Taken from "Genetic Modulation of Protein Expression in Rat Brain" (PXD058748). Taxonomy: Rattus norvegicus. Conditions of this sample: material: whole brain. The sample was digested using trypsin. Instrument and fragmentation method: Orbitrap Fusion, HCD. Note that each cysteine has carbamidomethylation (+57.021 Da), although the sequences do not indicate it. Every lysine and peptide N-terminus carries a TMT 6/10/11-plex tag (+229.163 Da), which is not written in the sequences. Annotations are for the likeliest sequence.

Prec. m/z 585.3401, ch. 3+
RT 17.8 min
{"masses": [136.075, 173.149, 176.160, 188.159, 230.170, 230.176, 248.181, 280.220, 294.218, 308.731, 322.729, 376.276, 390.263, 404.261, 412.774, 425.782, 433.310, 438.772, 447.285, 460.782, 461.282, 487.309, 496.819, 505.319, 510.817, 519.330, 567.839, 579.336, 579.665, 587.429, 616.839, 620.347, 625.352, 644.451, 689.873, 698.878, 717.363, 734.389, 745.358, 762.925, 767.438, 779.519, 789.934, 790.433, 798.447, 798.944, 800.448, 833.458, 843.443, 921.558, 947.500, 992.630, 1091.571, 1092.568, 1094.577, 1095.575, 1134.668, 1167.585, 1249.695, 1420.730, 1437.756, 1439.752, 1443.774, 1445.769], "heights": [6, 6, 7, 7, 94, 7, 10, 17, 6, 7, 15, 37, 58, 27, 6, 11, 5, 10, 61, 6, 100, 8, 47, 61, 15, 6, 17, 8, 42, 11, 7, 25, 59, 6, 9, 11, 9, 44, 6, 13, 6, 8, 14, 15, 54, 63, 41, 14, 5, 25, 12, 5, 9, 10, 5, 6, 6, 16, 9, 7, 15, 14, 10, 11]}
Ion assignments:
376.276 → y1 +K
505.319 → y2 +E
620.347 → y3 +D
734.389 → y4 +N
833.458 → y5 +V
947.500 → y6 +N
1167.585 → y8 +GY
587.429 → b1 +K
294.218 → b1++
644.451 → b2 +G
322.729 → b2++
404.261 → b3++ +Y
921.558 → b4 +N
461.282 → b4++
510.817 → b5++ +V
1134.668 → b6 +N
567.839 → b6++
1249.695 → b7 +D
625.352 → b7++
689.873 → b8++ +E
487.309 → y2-H2O
717.363 → y4-NH3
616.839 → b7-NH3++
779.519 → a3
579.336 → prec-H2O+++
579.665 → prec-NH3+++
136.075 → immonium Y
230.170 → intact tag
Suggested sequence: KGYNVNDEK
ID confidence: 99%
Theoretical neutral mass: 1752.9979 Da
Precursor error: +0.3 ppm
From protein: Brain acid soluble protein 1 (Basp1, Q05175)
Residues: 10-18
Taxon: Rattus norvegicus
Order not fixed by the main ion series: none